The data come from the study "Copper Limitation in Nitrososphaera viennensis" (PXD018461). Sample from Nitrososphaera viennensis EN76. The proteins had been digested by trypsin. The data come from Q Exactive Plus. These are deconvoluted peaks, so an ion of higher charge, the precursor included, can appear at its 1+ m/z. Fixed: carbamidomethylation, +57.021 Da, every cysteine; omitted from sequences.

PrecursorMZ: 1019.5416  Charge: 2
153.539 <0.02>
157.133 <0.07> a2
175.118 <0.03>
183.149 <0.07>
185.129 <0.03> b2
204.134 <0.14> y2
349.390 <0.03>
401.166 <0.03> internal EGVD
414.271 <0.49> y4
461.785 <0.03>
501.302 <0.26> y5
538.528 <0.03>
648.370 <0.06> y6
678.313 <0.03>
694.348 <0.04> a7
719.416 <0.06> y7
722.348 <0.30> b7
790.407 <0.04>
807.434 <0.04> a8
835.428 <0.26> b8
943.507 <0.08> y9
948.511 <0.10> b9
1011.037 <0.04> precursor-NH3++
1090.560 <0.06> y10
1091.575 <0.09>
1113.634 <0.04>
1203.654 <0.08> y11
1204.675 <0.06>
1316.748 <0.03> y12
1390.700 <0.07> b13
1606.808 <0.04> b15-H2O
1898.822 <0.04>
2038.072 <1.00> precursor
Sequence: AIEGVDHIIFSHAFSPIGK
How sure: near certain
Calculated monoisotopic mass: 2037.0684 Da
Precursor mass error: +0.1 ppm
Matched intensity: 86%
Bonds covered: 10 of 18
Protein match: Luciferase-like monooxygenase family protein (NVIE_023720, A0A060HU45)
Taxon: Nitrososphaera viennensis
Neutral mass: 2037.069 Da